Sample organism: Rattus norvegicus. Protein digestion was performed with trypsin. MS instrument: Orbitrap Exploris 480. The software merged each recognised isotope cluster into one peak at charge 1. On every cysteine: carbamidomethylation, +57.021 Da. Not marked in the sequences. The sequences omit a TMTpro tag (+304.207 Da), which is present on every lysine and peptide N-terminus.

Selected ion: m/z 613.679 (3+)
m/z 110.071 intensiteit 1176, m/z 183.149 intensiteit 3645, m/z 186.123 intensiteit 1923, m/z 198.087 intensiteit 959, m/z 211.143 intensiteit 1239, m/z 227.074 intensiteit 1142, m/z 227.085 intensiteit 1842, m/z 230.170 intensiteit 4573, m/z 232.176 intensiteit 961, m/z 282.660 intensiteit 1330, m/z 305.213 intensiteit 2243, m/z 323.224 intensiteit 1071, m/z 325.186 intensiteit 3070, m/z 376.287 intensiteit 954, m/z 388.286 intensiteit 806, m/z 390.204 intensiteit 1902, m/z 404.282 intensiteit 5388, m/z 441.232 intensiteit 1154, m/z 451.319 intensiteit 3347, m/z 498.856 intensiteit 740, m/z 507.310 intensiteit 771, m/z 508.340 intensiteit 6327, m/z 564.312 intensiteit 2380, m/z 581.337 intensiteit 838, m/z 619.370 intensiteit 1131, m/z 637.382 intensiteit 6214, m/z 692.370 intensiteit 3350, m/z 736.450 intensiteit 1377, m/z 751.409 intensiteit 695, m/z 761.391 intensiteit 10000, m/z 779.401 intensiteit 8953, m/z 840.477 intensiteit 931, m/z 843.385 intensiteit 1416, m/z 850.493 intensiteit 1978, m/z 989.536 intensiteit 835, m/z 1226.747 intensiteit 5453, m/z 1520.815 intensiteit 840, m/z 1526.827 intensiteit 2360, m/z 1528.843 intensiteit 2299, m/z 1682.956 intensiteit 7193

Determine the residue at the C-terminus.
Lysine, i.e. K.

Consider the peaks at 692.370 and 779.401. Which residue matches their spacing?
Taking the difference yields 87.031, in agreement with serine (S), residue mass 87.032.

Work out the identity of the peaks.
451.32 (y1), 508.34 (y2), 637.38 (y3), 736.45 (y4), 850.49 (y5), 404.28 (b1), 564.31 (b2), 692.37 (b3), 779.40 (b4), 989.54 (b6), 619.37 (y3-H2O), 761.39 (b4-H2O), 376.29 (a1), 751.41 (a4), 183.15 (PI-CO internal), 211.14 (PI internal), 325.19 (PIN internal), 305.21 (cleaved tag)

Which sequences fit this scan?
* VCQSPINVEGK, near certain

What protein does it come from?
Type 1 phosphatidylinositol 4,5-bisphosphate 4-phosphatase (Pip4p1, Q5PPM8), residues 93 to 103.

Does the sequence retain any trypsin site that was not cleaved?
No, none.

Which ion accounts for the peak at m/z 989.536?
m/z 989.536 is labelled b6, which refers to the first 6 residues (VCQSPI), charge 1+.

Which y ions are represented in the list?
y1, y2, y3, y4 and y5.